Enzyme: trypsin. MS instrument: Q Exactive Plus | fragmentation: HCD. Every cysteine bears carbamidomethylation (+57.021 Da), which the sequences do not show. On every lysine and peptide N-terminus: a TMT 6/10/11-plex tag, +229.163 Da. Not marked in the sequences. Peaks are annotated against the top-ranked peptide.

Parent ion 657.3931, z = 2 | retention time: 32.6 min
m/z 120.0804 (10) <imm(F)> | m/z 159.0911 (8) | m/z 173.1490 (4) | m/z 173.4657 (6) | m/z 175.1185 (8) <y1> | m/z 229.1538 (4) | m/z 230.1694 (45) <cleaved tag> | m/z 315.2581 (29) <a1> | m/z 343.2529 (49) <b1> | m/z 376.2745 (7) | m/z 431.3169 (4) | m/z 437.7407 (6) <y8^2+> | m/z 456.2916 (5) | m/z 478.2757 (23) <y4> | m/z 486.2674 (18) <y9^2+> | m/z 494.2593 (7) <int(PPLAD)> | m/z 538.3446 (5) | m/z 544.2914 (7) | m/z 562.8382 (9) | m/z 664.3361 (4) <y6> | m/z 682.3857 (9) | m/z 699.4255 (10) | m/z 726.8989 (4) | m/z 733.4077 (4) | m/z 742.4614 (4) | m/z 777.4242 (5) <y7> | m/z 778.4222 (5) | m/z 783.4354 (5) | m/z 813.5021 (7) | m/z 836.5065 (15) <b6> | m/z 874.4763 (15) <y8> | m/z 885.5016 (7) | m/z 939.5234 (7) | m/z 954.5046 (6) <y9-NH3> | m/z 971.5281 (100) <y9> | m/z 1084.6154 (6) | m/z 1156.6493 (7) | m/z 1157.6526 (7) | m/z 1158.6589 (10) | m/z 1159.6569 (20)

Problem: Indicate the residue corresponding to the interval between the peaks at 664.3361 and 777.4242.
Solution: Gap: 113.0881 | Match: leucine or isoleucine (L/I) | Residue mass: 113.0841

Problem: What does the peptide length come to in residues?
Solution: Residues: 10.

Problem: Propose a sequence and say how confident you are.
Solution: LPPLADVFGR (confident)

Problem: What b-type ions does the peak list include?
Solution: b1 and b6.

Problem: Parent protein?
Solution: Uncharacterized protein (CTHT_0023170, G0S4Q6, Chaetomium thermophilum), residues 285 to 294.

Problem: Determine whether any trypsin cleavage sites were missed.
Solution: Missed cleavages: none.